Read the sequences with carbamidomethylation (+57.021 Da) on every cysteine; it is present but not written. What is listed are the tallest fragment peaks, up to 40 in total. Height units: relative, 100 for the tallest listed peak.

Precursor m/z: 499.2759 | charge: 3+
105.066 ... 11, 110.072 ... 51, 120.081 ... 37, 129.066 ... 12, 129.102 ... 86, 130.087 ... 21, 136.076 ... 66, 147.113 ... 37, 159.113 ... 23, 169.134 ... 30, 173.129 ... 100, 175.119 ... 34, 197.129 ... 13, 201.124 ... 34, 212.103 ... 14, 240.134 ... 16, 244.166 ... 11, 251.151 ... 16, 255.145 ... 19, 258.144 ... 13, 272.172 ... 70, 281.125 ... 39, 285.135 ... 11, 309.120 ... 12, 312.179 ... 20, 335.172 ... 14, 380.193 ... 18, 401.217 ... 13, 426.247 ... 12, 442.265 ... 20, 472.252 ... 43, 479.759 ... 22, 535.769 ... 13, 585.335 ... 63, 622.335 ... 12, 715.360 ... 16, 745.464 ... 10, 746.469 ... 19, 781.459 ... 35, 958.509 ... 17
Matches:
1. SLEQKEPVLAEPR: confident
PTMs: none; Mass error: +1.1 ppm; Intensity explained: 38%; Bonds covered: 7 of 12; From protein: MICAL-like protein 2 (Micall2, Q3TN34); Residues: 712-724; Measured neutral mass: 1494.806 Da
Fragment matches: 173.129 is a2, 272.172 is y2, 585.335 is y5, 472.252 is y4, 781.459 is y7, 201.124 is b2, 175.119 is y1, 255.145 is y2-NH3, 715.360 is b6, 401.217 is y3

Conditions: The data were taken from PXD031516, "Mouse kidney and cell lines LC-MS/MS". The sample was sourced from Mus musculus. Sample details: genotype: wild type. The protein sample was treated with trypsin for digestion. Which fragmentation method? HCD.